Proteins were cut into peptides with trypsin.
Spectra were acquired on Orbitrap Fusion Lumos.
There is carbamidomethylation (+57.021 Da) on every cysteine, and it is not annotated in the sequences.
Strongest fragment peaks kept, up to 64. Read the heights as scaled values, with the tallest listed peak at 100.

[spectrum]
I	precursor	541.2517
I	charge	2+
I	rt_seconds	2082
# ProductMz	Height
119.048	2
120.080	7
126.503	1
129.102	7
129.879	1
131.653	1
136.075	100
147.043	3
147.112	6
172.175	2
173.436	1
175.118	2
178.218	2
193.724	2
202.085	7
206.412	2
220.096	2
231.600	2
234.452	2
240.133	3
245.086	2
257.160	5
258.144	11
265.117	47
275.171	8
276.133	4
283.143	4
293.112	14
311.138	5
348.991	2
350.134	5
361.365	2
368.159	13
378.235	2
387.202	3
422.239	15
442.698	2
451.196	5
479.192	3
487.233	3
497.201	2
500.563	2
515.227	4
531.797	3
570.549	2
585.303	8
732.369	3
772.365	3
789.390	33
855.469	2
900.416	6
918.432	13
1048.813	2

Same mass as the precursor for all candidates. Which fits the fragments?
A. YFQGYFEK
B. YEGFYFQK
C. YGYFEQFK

Choice B, YEGFYFQK. b and y ions matched: 3 for A, 10 for B and 3 for C.

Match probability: 0.99
Marked peaks: [(136.08, "Y immonium"), (265.12, "a(2)"), (789.39, "y(6)"), (422.24, "y(3)"), (293.11, "b(2)"), (368.16, "internal GFY"), (918.43, "y(7)"), (258.14, "y(2)-NH3"), (275.17, "y(2)"), (585.30, "y(4)"), (120.08, "F immonium"), (129.10, "y(1)-H2O"), (900.42, "y(7)-H2O"), (147.11, "y(1)"), (257.16, "y(2)-H2O"), (311.14, "internal FY"), (350.13, "b(3)"), (276.13, "internal FQ"), (283.14, "internal FY-CO"), (515.23, "internal GFYF"), (732.37, "y(5)"), (772.37, "y(6)-NH3"), (479.19, "b(4)-H2O"), (497.20, "b(4)")]